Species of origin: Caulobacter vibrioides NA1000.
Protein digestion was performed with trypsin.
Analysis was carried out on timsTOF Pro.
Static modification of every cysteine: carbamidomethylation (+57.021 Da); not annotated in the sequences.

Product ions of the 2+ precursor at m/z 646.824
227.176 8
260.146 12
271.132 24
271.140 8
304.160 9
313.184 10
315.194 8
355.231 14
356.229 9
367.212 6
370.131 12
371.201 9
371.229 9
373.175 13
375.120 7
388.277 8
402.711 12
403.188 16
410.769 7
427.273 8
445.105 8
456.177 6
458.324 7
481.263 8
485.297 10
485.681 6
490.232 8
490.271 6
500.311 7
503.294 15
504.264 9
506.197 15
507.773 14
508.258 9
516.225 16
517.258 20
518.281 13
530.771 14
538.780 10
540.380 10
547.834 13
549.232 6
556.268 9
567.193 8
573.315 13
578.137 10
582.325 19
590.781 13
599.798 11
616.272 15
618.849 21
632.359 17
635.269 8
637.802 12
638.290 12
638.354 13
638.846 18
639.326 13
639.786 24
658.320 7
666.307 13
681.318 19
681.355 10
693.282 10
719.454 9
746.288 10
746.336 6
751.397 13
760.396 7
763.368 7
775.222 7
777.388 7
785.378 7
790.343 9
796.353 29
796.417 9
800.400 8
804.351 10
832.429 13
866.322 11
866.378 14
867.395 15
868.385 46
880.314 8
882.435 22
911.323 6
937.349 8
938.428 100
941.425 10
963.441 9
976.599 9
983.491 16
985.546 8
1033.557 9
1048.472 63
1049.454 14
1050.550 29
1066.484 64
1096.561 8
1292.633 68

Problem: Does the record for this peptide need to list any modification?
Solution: Yes, this peptide has deamidation on N8.

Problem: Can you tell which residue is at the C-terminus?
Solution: R (arginine).

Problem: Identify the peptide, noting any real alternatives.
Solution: LLQAADYN[+0.9840]VER [high, 90%]

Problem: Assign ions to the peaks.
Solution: 938.428 = y8, 1066.484 = y9, 1048.472 = y9-H2O, 796.353 = y6, 681.318 = y5, 867.395 = y7, 355.231 = b3, 1049.454 = y9-NH3, 304.160 = y2, 227.176 = b2, 271.140 = internal QAA

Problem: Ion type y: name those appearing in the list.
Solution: y2, y5, y6, y7, y8 and y9.

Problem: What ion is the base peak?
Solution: m/z: 938.428 | Ion: y8 | Description: the last 8 residues (AADYNVER), charge 1+